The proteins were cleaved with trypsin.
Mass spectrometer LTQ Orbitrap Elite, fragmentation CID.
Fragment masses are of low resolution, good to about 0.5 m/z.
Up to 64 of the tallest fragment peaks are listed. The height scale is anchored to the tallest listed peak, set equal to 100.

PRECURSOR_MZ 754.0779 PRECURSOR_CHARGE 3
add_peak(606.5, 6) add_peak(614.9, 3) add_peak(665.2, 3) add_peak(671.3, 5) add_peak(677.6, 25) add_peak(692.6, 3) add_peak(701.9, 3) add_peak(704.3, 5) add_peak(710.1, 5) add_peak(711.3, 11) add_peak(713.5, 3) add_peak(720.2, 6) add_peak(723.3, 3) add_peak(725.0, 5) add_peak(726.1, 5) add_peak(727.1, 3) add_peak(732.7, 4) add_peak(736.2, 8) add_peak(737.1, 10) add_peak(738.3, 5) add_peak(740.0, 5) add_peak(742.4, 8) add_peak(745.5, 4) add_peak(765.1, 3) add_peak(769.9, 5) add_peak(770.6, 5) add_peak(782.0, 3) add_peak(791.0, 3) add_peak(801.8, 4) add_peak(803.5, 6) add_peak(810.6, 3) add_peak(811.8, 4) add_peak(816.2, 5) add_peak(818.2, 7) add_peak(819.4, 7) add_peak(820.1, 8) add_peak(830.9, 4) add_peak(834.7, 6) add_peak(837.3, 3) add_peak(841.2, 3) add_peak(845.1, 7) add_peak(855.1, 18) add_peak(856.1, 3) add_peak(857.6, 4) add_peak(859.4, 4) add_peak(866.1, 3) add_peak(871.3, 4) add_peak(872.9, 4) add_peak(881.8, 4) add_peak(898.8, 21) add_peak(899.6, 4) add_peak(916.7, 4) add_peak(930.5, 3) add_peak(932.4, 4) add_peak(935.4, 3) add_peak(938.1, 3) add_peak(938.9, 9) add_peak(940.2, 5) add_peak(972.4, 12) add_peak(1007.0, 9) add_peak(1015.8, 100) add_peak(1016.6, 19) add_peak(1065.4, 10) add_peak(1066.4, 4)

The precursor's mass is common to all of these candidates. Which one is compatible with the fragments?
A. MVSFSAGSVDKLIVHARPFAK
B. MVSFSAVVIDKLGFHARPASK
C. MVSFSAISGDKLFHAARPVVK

B
Matched b and y ions stand at 9 for A, 11 for B and 8 for C.

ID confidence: near certain, 99%
Identified fragments:
y19++ 1015.8
y19+++ 677.6
y17++ 898.8
y16++ 855.1
y18++ 972.4
y20++ 1065.4